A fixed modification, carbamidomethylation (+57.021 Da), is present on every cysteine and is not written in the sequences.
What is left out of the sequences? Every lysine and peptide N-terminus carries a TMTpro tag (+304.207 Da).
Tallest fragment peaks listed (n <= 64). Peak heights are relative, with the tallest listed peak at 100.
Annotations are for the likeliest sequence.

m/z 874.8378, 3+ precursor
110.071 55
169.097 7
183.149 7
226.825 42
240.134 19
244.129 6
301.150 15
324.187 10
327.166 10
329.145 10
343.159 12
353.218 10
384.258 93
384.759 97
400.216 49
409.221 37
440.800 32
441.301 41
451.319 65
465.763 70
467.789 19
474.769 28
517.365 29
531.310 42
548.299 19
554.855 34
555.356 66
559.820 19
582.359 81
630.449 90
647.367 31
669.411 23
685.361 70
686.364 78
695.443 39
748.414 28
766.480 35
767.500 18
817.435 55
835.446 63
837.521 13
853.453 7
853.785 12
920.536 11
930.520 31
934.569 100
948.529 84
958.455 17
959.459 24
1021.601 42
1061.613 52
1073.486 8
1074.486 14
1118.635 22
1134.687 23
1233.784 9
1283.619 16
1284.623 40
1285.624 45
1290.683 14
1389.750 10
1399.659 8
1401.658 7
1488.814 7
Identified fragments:
ion	m/z
y1 +K	451.32
y2 +M	582.36
y3 +L	695.44
y4 +A	766.48
y5 +A	837.52
y6 +P	934.57
y6++	467.79
y7 +S	1021.60
y8 +L	1134.69
b2 +EN	548.30
b3 +V	647.37
b4 +T	748.41
b5 +S	835.45
b6 +I	948.53
b7 +I	1061.61
b8 +G	1118.64
b10 +N[+0.9840]G	1290.68
b11 +V	1389.75
b12 +V	1488.81
b5-H2O	817.44
b6-H2O	930.52
a6	920.54
int(PAA)	240.13
int(SPAA)	327.17
int(GN[+0.9840]GV)	329.15
int(IGN[+0.9840]G)	343.16
int(PAAL)	353.22
Peptide call: ENVTSIIGN[+0.9840]GVVLSPAALMK [95%]
PTMs: deamidation on N9
Elemental formula: C104[13C]14H202N24[15N]4O35S
Theoretical neutral mass: 2621.4959 Da
Explained intensity: 42%
Bonds covered: 17 of 19
Observed mass: 2621.492 Da

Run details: Protease used: trypsin. Measured on Orbitrap Fusion Lumos.